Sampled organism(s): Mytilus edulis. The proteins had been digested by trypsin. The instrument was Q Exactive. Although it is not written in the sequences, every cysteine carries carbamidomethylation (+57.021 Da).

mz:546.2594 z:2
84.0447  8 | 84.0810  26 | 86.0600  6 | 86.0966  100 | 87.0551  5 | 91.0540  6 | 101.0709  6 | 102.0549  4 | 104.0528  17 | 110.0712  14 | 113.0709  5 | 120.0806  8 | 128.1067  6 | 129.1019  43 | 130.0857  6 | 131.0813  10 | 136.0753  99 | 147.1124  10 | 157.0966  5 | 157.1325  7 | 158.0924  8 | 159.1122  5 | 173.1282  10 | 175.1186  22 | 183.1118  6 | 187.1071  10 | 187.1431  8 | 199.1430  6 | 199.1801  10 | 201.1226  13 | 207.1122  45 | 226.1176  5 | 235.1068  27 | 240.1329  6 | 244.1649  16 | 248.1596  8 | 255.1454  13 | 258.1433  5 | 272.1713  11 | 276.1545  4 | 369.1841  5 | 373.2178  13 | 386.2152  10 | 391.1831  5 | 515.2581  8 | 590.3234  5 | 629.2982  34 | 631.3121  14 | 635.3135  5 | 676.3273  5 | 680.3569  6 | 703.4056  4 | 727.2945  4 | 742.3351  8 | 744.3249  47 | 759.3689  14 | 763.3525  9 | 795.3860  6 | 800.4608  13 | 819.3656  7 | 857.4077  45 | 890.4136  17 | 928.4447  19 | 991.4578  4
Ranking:
1. YALDNENPR (prob. 0.99)
Modified residues: none
Bond coverage: 8 of 8
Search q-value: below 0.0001
Stretches of unproven order: none
Ion assignments: 175.1186 [y(1)], 272.1713 [y(2)], 386.2152 [y(3)], 515.2581 [y(4)], 629.2982 [y(5)], 744.3249 [y(6)], 857.4077 [y(7)], 928.4447 [y(8)], 235.1068 [b(2)], 158.0924 [y(1)-NH3], 255.1454 [y(2)-NH3], 369.1841 [y(3)-NH3], 727.2945 [y(6)-NH3], 207.1122 [a(2)], 84.0447 [Imm-E-H2O], 86.0966 [Imm-L/I], 87.0551 [Imm-N], 102.0549 [Imm-E], 136.0753 [Imm-Y]